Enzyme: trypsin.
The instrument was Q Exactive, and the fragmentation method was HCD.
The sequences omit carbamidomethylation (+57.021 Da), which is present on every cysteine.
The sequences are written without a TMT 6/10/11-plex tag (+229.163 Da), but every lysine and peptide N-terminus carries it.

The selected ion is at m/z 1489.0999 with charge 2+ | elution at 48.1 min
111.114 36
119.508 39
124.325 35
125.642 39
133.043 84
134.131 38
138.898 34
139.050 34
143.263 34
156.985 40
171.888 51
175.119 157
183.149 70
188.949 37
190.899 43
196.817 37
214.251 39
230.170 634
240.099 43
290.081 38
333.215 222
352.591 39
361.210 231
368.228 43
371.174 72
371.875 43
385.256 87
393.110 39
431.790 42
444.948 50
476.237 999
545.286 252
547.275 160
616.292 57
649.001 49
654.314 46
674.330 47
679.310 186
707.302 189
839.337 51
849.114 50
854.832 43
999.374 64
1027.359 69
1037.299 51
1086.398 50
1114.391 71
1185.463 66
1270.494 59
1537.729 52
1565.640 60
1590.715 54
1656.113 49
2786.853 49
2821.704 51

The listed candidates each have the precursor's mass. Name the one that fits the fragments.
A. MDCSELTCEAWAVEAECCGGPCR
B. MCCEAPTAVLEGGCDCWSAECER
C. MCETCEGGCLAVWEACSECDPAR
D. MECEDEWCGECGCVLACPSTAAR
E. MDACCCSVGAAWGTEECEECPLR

Option E: MDACCCSVGAAWGTEECEECPLR. How many b and y ions does each candidate match? 3 for A, 2 for B, 2 for C, 2 for D and 12 for E.

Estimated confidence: confident
Peaks accounted for: 476.237 = b_2; 230.170 = tag ion; 545.286 = y_4; 361.210 = b_1; 333.215 = a_1; 707.302 = b_4; 679.310 = a_4; 547.275 = b_3; 175.119 = y_1; 385.256 = y_3; 133.043 = immonium C(cam); 371.174 = CPL internal; 1114.391 = b_7; 1027.359 = b_6; 999.374 = a_6; 1565.640 = y_12; 1270.494 = b_9; 1086.398 = a_7; 674.330 = y_5; 368.228 = y_3-NH3; 290.081 = EC internal